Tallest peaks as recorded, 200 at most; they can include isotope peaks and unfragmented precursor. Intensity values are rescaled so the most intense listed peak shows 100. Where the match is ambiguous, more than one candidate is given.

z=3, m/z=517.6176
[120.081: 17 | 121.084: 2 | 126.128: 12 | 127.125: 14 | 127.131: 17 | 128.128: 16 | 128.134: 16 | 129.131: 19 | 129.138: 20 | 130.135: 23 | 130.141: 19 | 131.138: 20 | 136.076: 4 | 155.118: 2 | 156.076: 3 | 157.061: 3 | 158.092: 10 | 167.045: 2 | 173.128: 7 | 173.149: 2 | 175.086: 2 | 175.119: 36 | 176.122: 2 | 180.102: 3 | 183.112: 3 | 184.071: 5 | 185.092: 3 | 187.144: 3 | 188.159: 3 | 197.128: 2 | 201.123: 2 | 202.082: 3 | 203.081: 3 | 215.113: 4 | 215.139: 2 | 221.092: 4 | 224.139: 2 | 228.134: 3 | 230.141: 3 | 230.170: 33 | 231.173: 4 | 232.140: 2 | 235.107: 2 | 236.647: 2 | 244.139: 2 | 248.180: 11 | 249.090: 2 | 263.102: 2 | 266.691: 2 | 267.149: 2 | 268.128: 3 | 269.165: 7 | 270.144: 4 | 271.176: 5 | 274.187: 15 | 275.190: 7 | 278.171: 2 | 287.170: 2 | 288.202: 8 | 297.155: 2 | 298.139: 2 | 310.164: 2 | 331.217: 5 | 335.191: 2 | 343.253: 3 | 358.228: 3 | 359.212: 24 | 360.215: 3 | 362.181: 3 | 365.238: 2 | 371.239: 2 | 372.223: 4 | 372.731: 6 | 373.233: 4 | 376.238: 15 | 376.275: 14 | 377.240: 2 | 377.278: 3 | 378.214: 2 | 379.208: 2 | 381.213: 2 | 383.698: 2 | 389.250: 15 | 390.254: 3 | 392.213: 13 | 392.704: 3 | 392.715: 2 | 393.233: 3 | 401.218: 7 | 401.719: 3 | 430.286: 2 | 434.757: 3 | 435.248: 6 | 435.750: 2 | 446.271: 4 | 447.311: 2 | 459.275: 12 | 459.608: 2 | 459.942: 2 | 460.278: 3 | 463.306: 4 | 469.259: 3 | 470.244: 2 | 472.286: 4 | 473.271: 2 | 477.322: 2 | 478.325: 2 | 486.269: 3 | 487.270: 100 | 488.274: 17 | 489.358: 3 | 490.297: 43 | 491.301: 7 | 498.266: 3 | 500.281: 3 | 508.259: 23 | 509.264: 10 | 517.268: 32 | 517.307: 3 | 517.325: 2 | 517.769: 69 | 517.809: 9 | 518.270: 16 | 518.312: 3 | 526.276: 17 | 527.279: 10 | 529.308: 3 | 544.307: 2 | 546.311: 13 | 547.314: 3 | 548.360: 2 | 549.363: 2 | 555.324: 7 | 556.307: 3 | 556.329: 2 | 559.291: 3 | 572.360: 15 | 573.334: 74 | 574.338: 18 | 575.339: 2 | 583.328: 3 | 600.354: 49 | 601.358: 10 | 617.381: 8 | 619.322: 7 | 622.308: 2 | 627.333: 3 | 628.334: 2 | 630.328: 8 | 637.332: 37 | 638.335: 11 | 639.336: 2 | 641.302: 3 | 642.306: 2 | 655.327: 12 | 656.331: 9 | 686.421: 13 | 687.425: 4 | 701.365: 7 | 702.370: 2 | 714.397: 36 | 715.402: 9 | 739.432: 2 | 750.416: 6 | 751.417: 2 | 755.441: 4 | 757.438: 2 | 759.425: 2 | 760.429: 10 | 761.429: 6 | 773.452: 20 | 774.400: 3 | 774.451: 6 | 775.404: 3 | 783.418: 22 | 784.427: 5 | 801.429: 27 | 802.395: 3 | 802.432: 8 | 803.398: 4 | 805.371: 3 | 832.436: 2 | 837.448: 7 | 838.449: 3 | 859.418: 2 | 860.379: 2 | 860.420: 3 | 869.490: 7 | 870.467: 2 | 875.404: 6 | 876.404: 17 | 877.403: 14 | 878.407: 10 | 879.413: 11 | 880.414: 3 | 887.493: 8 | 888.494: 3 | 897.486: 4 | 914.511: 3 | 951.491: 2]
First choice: (tmt)-EQLNSLM(ox)TTLR
P(correct): 99%
Alternative assignments: none close
Modified residues: a TMT 6/10/11-plex tag on the N-terminus and oxidation on M7; Elemental formula: C62[13C]4H116N17[15N]O22S; Mass error: -1.7 ppm; Explained intensity: 59%; Backbone bonds with an ion: 10 of 10; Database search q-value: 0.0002; Neutral mass: 1549.831 Da; Order not fixed by the main ion series: none
Assignments:
  487.270 b2
  573.334 y5-CH4SO
  600.354 b3
  490.297 y4
  637.332 y5
  714.397 b4
  175.119 y1
  230.170 whole tag
  801.429 b5
  359.212 b1
  130.135 reporter
  783.418 b5-H2O
  129.138 reporter
  131.138 reporter
  773.452 y7-CH4SO
  129.131 reporter
  130.141 reporter
  574.338 y5-CH4SO+i
  488.274 b2+i
  127.131 reporter
  128.128 reporter
  128.134 reporter
  389.250 y3
  572.360 a3
  127.125 reporter
  686.421 y6-CH4SO
  459.275 a2
  126.128 reporter
  638.335 y5+i
  601.358 b3+i
  158.092 y1-NH3
  715.402 b4+i
  802.432 b5+i
  288.202 y2
  887.493 y8-CH4SO
  173.128 int SL-CO
  491.301 y4+i
  619.322 y5-H2O
  837.448 y7
  774.451 y7-CH4SO+i
  750.416 y6
  271.176 y2-NH3
  784.427 b5-H2O+i
  331.217 a1
  184.071 int NS-H2O
  472.286 y4-H2O
  897.486 b6-NH3
  372.223 y3-NH3
  687.425 y6-CH4SO+i
  231.173 whole tag+i
  460.278 a2+i
  202.082 int NS
  469.259 b2-H2O
  583.328 b3-NH3
  187.144 int TL-CO
  838.449 y7+i
  888.494 y8-CH4SO+i
  360.215 b1+i
  914.511 b6
  228.134 int LN
  183.112 int SL-H2O
  390.254 y3+i
  473.271 y4-NH3
  197.128 int TL-H2O
  215.139 int TL
  751.417 y6+i
  951.491 y8
  236.647 y4-H2O²⁺
  249.090 int M(ox)T
  575.339 y5-CH4SO+2i
  470.244 b2-NH3
  176.122 y1+i
  310.164 y5-H2O²⁺
  639.336 y5+2i
  201.123 int SL
  371.239 y3-H2O

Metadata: Source organism: Drosophila melanogaster. Sample details: run type: fraction series; strain: w1118; material: thorax (skeletal muscle), male; mixed conditions: age 1 week and 8 weeks; fraction: 1. The proteins underwent trypsin digestion. Fragmentation by HCD; spectra measured on Orbitrap Fusion.